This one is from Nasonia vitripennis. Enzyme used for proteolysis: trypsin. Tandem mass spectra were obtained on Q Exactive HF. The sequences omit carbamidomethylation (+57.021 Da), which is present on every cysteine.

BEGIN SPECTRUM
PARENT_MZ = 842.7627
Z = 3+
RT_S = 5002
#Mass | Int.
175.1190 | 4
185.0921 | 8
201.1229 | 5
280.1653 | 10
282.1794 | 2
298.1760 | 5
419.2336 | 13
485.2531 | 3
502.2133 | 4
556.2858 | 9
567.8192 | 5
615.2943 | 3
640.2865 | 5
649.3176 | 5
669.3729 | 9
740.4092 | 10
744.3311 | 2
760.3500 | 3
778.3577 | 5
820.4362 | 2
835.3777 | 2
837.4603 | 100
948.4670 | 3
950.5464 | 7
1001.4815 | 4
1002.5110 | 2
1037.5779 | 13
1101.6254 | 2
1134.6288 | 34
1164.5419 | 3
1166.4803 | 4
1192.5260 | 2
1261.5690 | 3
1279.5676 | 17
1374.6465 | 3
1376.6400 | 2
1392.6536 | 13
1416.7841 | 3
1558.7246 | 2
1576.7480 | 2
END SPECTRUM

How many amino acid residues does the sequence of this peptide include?
Number of residues: 22.

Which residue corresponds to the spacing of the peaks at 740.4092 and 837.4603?
The gap is 97.0511, which matches proline (P), residue mass 97.0528.

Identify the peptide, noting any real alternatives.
{"ISDEGIEKEYDLPSLPALAFYR": "almost certain, 99%"}

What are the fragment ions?
mz,ion
175.1190,y1
185.0921,int(PS)
201.1229,b2
280.1653,int(LPS-H2O)
282.1794,int(LPA)
298.1760,int(LPS)
419.2336,y7++
485.2531,y3
502.2133,b5
556.2858,y4
567.8192,y10++
615.2943,b6
640.2865,b11++
669.3729,y5
740.4092,y6
820.4362,y7-NH3
837.4603,y7
950.5464,y8
1001.4815,b9
1037.5779,y9
1134.6288,y10
1164.5419,b10
1261.5690,b11-H2O
1279.5676,b11
1374.6465,b12-H2O
1392.6536,b12
1558.7246,b14-H2O
1576.7480,b14

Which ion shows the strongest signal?
m/z 837.4603 is labelled y7, which refers to the last 7 residues (PALAFYR), charge 1+.

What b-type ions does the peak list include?
b2, b5, b6, b9, b10, b11, b12 and b14.